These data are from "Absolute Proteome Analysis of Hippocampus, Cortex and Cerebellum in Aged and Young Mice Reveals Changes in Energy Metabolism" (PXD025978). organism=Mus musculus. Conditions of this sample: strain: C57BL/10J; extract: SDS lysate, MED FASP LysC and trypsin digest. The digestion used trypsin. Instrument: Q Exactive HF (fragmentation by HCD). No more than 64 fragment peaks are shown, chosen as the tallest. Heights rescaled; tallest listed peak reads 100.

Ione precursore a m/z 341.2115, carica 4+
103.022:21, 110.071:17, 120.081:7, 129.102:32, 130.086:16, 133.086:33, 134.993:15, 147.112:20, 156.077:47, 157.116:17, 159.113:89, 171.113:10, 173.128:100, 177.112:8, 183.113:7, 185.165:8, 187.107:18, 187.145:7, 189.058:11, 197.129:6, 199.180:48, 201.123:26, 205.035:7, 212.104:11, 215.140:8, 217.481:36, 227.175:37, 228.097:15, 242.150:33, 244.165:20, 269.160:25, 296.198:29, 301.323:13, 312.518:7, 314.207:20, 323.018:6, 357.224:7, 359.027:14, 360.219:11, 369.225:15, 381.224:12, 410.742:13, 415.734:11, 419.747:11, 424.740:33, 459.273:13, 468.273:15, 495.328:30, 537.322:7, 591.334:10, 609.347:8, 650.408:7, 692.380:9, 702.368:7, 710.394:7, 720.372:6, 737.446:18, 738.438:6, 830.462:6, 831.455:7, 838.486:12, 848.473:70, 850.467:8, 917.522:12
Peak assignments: 110.071 is immonium H | 129.102 is y1-H2O | 130.086 is y1-NH3 | 147.112 is y1 | 199.180 is a2 | 227.175 is b2 | 296.198 is b3-H2O | 312.518 is y8 3+ | 314.207 is b3 | 357.224 is internal SLR | 360.219 is y6-H2O 2+ | 369.225 is y6 2+ | 381.224 is y3 | 410.742 is y7-H2O 2+ | 419.747 is y7 2+ | 459.273 is y8-H2O 2+ | 468.273 is y8 2+ | 537.322 is y4 | 650.408 is y5 | 737.446 is y6 | 838.486 is y7 | 917.522 is y8-H2O
Assignment: LLSLPTSLRPHK 99%
Molecular formula: C62H108N18O16; Precursor error: -1.6 ppm; Intensity explained: 31%; Cleavages seen: 9 of 11; Protein: Trafficking protein particle complex subunit 9 (Trappc9, Q3U0M1); Residues whose order the peaks leave open: P10-H11